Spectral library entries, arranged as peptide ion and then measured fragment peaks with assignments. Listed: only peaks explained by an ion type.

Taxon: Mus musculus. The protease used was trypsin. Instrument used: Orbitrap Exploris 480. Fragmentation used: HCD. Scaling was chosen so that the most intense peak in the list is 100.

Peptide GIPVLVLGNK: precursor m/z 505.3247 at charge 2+
	129.102;20 y1-H2O
	130.086;7 y1-NH3
	143.118;55 a2
	147.113;12 y1
	169.134;52 int. PV-CO
	171.113;15 b2
	197.128;36 int. PV
	261.158;4 y2
	310.214;16 int. IPV
	318.179;7 y3
	409.283;10 int. PVLV
	420.272;100 y8(2+)
	431.263;20 y4
	522.366;4 int. PVLVL
	530.327;21 y5
	643.415;82 y6
	742.482;29 y7
	839.537;40 y8
Match confidence: confident

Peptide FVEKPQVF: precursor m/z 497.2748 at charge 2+
	120.081;100 immonium F
	166.086;23 y1
	219.150;67 a2
	226.119;16 int. PQ
	240.135;4 int. EK-H2O
	247.145;16 b2
	258.146;3 int. EK
	265.156;5 y2
	325.187;13 int. PQV
	354.211;2 int. KPQ
	356.687;3 b6-NH3(2+)
	357.213;2 int. VEK
	376.185;3 b3
	393.213;3 y3
	453.283;3 int. KPQV
	473.239;6 y4-NH3
	483.256;3 int. EKPQ
	490.267;27 y4
	504.290;2 b4
	618.359;8 y5
	701.396;2 a6
	729.391;18 b6
	747.403;32 y6
	828.467;8 b7
	846.478;10 y7
Match confidence: confident

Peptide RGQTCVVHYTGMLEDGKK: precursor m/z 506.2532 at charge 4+
	110.071;37 immonium H
	129.102;37 y1-H2O
	130.086;7 y1-NH3
	136.076;23 immonium Y
	147.112;17 y1
	279.648;9 y5-H2O(2+)
	332.228;11 y3
	345.196;7 y6(2+)
	441.226;22 b8(2+)
	447.258;23 y4
	522.757;12 b9(2+)
	558.288;14 y5-H2O
	564.283;7 b10-H2O(2+)
	573.273;9 b10(2+)
	576.299;34 y5
	592.786;29 b11-H2O(2+)
	601.791;100 b11(2+)
	639.814;6 y11(2+)
	645.320;7 b6
	667.312;30 b12(2+)
	689.383;17 y6
	744.382;15 b7
	881.439;9 b8
Match confidence: confident

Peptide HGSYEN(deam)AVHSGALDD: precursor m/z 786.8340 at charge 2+
	110.071;100 immonium H
	167.092;6 a2
	195.088;63 b2
	216.098;7 int. SGA
	225.099;4 int. HS
	229.118;5 int. LD
	242.152;2 int. GAL
	249.072;8 y2
	264.108;4 b3-H2O
	282.121;15 b3
	329.181;7 int. SGAL
	353.157;3 int. HSGA
	357.176;3 int. GALD
	362.155;5 y3
	395.206;3 int. AVHS
	427.173;3 b4-H2O
	445.184;6 b4
	490.213;2 y5
	498.711;16 b9(2+)
	533.223;3 b10-H2O(2+)
	542.228;21 b10(2+)
	546.229;3 a5
	556.212;3 b5-H2O
	561.732;18 b11-H2O(2+)
	570.739;31 b11(2+)
	574.224;21 b5
	577.246;10 y6
	597.252;15 b12-H2O(2+)
	606.258;86 b12(2+)
	653.793;4 b13-H2O(2+)
	662.799;32 b13(2+)
	671.242;3 b6-H2O
	689.252;27 b6
	696.290;6 y7-H2O
	711.305;9 b14-H2O(2+)
	714.305;41 y7
	720.313;60 b14(2+)
	760.291;18 b7
	777.828;51 prec-H2O(2+)
	813.372;10 y8
	831.362;7 a8
	841.348;6 b8-H2O
	859.358;42 b8
	866.397;6 y9-H2O
	884.412;25 y9
	978.411;4 b9-H2O
	981.424;3 y10-H2O
	996.417;29 b9
	999.441;20 y10
	1065.437;3 b10-H2O
	1083.444;4 b10
	1084.453;4 b10 M+1
	1110.461;3 y11-H2O
	1128.477;9 y11
	1211.512;4 b12
	1291.543;10 y12
	1360.563;6 y13-H2O
	1378.580;23 y13
	1417.583;6 y14-H2O
	1435.592;34 y14
Match confidence: confident

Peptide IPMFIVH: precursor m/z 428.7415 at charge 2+
	110.072;14 immonium H
	120.081;9 immonium F
	156.077;49 y1
	183.150;8 a2
	201.105;21 int. PM-CO
	229.101;16 int. PM
	255.146;19 y2
	261.159;5 int. FI
	368.230;6 y3
	372.199;100 y6(2+)
	376.169;15 int. PMF
	392.199;11 int. MFI
	461.255;7 a4
	489.254;12 b4
	515.294;30 y4
	588.321;8 int. PMFIV
	646.340;31 y5
	743.385;20 y6
Match confidence: confident